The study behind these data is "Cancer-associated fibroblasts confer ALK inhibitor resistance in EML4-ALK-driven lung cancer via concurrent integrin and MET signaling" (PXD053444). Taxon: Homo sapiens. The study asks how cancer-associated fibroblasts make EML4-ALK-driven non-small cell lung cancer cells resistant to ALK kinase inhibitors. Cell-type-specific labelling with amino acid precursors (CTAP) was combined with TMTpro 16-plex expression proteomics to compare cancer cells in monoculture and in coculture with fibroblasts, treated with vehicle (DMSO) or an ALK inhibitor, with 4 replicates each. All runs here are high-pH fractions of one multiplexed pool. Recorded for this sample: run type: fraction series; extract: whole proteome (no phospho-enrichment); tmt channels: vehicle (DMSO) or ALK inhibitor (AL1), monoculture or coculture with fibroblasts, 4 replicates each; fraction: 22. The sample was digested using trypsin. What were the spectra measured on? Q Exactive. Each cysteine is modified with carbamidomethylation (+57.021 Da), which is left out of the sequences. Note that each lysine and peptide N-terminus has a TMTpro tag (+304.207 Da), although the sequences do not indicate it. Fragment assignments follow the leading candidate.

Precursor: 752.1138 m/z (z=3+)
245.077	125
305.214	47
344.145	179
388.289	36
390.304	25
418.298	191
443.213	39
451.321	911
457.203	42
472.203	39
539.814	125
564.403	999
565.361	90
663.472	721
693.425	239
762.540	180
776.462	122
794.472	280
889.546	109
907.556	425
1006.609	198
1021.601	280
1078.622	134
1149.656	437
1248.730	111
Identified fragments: 451.32 y1, 564.40 y2, 663.47 y3, 762.54 y4, 1006.61 y6, 418.30 b1, 565.36 b2, 693.43 b3, 794.47 b4, 907.56 b5, 1021.60 b6, 1078.62 b7, 1149.66 b8, 1248.73 b9, 776.46 b4-H2O, 889.55 b5-H2O, 390.30 a1, 245.08 internal DE, 344.15 internal VDE, 443.21 internal VDEV, 305.21 whole tag
Proposed peptide: IFQTLNGAVDEVVLK [99%]
PTMs: only the fixed ones
Intensity explained: 96%
Precursor neutral mass: 2253.320 Da
Order taken from the database: D10-E11